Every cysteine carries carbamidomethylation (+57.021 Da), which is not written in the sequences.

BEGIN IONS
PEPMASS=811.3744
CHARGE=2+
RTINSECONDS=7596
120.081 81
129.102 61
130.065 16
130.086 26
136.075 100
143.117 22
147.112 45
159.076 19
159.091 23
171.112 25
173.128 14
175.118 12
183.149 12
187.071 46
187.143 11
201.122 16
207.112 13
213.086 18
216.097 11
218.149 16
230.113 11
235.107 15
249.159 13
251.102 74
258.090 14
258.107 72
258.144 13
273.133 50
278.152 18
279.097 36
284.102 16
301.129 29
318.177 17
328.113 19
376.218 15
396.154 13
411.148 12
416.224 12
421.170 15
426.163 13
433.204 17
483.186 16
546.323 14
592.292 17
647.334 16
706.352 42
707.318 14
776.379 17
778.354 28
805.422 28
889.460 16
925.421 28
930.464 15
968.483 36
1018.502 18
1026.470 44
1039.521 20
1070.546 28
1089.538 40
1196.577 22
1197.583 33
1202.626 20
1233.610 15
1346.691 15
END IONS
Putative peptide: DYFGLTFADTDTQK
Assignment confidence: 0.99
Calculated mass: 1620.7308 Da
Mass error: +2.1 ppm
Taxon: Sparus aurata
Identified fragments: 120.081 (Imm-F), 129.102 (y1-18), 130.086 (y1-17), 136.075 (Imm-Y), 147.112 (y1), 251.102 (a2), 258.144 (y2-17), 279.097 (b2), 376.218 (y3), 426.163 (b3), 483.186 (b4), 592.292 (y5), 707.318 (y6), 778.354 (y7), 925.421 (y8), 1026.470 (y9), 1196.577 (y11)

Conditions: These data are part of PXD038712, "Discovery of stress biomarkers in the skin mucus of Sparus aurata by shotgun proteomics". The analysed material came from Sparus aurata. Recorded for this sample: material: skin mucus; treatment: hypoxia. Enzyme used for proteolysis: trypsin. Acquisition was done on Q Exactive.